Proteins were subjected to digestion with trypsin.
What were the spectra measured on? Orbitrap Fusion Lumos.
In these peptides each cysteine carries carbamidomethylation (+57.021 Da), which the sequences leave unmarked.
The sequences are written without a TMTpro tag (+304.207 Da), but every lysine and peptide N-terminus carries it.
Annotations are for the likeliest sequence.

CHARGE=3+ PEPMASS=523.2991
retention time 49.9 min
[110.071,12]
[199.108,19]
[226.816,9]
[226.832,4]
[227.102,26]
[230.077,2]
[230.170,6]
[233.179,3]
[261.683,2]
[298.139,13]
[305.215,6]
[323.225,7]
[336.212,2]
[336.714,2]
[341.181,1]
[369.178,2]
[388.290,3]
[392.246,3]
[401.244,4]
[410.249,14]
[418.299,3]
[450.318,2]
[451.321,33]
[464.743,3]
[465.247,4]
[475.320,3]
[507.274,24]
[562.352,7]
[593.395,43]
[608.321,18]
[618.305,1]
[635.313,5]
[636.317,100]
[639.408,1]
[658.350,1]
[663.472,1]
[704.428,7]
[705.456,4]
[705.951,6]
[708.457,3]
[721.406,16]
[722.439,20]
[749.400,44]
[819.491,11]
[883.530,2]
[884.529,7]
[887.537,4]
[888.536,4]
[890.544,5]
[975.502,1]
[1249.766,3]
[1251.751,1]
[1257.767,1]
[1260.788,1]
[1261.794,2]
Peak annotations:
199.108	PE-CO internal
227.102	PE internal
261.683	y2++
298.139	PEA internal
305.215	whole tag
369.178	PEAA internal
392.246	b1
401.244	y5-H2O++
410.249	y5++
451.321	y1
507.274	b2
593.395	y3
608.321	a3
618.305	b3-H2O
636.317	b3
704.428	y4-H2O
721.406	a4
722.439	y4
749.400	b4
819.491	y5
975.502	b6
Call: SDEIPEAAK
Certainty: 0.99
Chemical formula: C56[13C]14H116N12[15N]4O23; Theoretical neutral mass: 1566.8750 Da; Share of listed intensity explained: 77%; Bond coverage: 8 of 8; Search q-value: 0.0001; Precursor neutral mass: 1566.875 Da; Order taken from the database: none